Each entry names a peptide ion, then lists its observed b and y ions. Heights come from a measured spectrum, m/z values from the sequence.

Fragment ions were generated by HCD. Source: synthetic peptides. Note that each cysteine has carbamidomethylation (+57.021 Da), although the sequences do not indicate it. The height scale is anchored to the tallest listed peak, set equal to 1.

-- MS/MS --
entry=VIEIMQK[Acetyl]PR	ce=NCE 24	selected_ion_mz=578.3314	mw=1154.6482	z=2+
#Ion m/z, Relative, Annotation
213.160, 0.470, b2
272.172, 0.180, y2
342.202, 0.380, b3
351.192, 0.070, y5²⁺
407.734, 0.030, y6²⁺
442.277, 0.210, y3
455.286, 0.140, b4
472.255, 0.110, y7²⁺
528.797, 0.080, y8²⁺
570.336, 0.350, y4
586.327, 0.050, b5
701.376, 0.610, y5
714.385, 0.030, b6
814.460, 0.450, y6
884.491, 0.050, b7
943.503, 1.000, y7
1056.587, 0.030, y8

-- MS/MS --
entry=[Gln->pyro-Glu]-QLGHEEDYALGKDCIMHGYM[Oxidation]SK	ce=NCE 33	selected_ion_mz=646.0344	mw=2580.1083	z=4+
#Ion m/z, Relative, Annotation
147.113, 0.180, y1
225.123, 0.050, b2
234.145, 0.130, y2
282.145, 0.030, b3
369.666, 0.150, y6²⁺
381.180, 0.090, y3
419.204, 0.260, b4
481.546, 0.070, y12³⁺
519.240, 0.070, y13³⁺
542.919, 0.060, y14³⁺
544.244, 0.040, y4
548.246, 0.260, b5
571.743, 0.050, y9²⁺
601.265, 0.370, y5
629.257, 0.130, y10²⁺
677.289, 0.210, b6
693.304, 0.060, y11²⁺
720.326, 0.110, b13²⁺
721.815, 0.440, y12²⁺
738.324, 0.240, y6
778.357, 0.180, y13²⁺
792.316, 1.000, b7
800.341, 0.090, b14²⁺
813.875, 0.040, y14²⁺
869.364, 0.100, y7
955.379, 0.480, b8
1026.416, 0.510, b9
1139.500, 0.100, b10
1196.522, 0.040, b11
1257.506, 0.040, y10

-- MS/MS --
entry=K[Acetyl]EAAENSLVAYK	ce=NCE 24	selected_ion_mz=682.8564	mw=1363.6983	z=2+
#Ion m/z, Relative, Annotation
147.113, 0.080, y1
300.155, 0.530, b2
310.176, 0.130, y2
371.193, 0.320, b3
381.213, 0.270, y3
442.230, 0.110, b4
480.282, 0.090, y4
492.753, 0.040, b9²⁺
528.272, 0.020, b10²⁺
571.272, 0.050, b5
593.366, 0.020, y5
680.398, 0.060, y6
685.315, 0.030, b6
772.347, 0.020, b7
794.441, 0.140, y7
885.431, 0.040, b8
923.483, 0.260, y8
984.500, 0.070, b9
994.520, 0.380, y9
1055.537, 0.050, b10
1065.557, 1.000, y10
1194.600, 0.150, y11
1218.600, 0.020, b11